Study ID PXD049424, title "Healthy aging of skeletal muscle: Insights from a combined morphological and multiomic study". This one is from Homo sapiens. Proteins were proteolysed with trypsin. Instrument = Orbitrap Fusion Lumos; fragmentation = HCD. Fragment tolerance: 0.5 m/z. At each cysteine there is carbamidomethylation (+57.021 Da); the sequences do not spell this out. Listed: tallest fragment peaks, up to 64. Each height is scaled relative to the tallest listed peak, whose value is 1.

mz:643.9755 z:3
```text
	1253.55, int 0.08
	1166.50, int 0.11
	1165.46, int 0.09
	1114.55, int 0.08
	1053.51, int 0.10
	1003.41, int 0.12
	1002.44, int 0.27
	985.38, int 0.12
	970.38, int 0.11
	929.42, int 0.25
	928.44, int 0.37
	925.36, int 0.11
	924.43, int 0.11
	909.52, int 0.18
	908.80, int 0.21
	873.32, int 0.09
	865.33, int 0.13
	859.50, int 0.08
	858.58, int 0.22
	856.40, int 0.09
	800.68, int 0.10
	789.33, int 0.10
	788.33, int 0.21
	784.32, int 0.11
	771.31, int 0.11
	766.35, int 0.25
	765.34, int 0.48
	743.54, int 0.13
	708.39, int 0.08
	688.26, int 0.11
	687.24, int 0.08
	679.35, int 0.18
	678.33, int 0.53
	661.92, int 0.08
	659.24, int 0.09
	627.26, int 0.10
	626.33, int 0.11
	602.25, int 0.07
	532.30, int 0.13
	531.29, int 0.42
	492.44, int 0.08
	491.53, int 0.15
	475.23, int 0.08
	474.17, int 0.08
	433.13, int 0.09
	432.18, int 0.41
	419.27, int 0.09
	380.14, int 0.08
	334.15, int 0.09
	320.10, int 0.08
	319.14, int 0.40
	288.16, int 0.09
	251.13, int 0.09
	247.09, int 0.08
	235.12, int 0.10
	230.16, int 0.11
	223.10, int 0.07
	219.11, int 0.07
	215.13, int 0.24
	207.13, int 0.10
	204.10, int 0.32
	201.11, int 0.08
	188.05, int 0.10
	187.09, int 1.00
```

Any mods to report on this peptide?
No, none to report.

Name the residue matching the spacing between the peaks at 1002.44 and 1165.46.
The step is 163.02; tyrosine (Y) has residue mass 163.06 and matches it.

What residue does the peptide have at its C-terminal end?
Lysine (K).

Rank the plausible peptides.
DVTKEDQGEYSFVIDGK
Chance of being right: 0.99
Competing matches: none in contention

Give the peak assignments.
| m/z | ion |
|---|---|
| 204.10 | y2 |
| 319.14 | y3 |
| 432.18 | y4 |
| 531.29 | y5 |
| 678.33 | y6 |
| 765.34 | y7 |
| 928.44 | y8 |
| 1114.55 | y10 |
| 858.58 | y15++ |
| 215.13 | b2 |
| 223.10 | b4++ |
| 688.26 | b6 |
| 873.32 | b8 |
| 1002.44 | b9 |
| 1165.46 | b10 |
| 985.38 | b9-NH3 |
| 187.09 | a2 |
| 288.16 | a3 |
| 788.33 | a7 |
| 433.13 | y4 isotope |
| 532.30 | y5 isotope |
| 766.35 | y7 isotope |
| 929.42 | y8 isotope |
| 1003.41 | b9 isotope |

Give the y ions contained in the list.
y2, y3, y4, y5, y6, y7, y8, y10 and y15.